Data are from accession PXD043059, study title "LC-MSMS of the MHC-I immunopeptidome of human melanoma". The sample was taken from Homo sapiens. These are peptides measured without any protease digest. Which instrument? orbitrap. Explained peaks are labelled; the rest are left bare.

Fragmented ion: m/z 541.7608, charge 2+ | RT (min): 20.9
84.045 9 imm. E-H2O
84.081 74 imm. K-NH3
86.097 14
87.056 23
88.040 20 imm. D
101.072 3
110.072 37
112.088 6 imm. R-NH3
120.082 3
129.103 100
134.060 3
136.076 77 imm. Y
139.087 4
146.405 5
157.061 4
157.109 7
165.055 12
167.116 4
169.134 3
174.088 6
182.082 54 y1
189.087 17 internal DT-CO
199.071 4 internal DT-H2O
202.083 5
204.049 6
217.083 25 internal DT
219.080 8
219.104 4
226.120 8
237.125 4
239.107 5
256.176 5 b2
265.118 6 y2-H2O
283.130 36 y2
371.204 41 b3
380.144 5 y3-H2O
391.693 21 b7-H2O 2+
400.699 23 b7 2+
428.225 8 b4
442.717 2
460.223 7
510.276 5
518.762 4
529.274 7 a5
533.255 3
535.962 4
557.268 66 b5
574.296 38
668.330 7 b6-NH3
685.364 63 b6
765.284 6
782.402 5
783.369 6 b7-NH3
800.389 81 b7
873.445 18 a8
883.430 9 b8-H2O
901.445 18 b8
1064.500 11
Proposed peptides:
#1 RVDGEKDTY (high, 99%)
Mods: none | Theoretical neutral mass: 1081.5040 Da | Precursor mass error: +2.8 ppm | Bond coverage: 7 of 8 | From protein: Cullin-1 (CUL1, Q13616) | Measured neutral mass: 1081.507 Da